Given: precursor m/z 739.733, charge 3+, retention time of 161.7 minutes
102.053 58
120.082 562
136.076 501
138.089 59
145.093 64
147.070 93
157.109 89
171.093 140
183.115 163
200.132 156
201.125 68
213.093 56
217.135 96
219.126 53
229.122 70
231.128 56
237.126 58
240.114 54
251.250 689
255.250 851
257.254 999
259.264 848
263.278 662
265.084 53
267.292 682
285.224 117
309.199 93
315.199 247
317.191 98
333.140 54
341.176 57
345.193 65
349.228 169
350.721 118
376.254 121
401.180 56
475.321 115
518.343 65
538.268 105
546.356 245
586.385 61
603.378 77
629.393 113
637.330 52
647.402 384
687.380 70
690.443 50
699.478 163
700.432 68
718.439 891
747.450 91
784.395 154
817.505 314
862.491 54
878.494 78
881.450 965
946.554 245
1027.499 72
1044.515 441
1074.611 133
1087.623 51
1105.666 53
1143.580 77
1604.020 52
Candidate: [TMTpro]-AVATAVEQVYPFVFESR [0.99]
PTMs: a TMTpro tag on the N-terminus; Monoisotopic mass: 2216.1802 Da; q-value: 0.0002; Neutral mass: 2216.177 Da; Order not shown by the fragments: F14-R17
Marked peaks: 881.450 = y7; 718.439 = b5; 120.082 = immonium F; 136.076 = immonium Y; 1044.515 = y8; 647.402 = b4; 817.505 = b6; 946.554 = b7; 546.356 = b3; 784.395 = y6; 1074.611 = b8; 376.254 = b1; 475.321 = b2; 629.393 = b4-H2O; 538.268 = y4; 157.109 = y1-H2O; 1143.580 = y9; 1027.499 = y8-NH3; 700.432 = b5-H2O; 637.330 = y5; 690.443 = a5

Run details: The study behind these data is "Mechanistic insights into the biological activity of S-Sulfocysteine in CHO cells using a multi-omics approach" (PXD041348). Sample source (organism): Cricetulus griseus. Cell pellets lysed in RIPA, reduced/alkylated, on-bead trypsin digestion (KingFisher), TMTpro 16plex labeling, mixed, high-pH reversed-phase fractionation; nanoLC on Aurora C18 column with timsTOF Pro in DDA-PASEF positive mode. Conditions of this sample: run type: fraction series; strain: CHO-K1 GS; material: cells; extract: tryptic peptides, high pH reversed-phase fraction; fraction: fraction 3. The sample was digested using trypsin. Recorded on timsTOF Pro.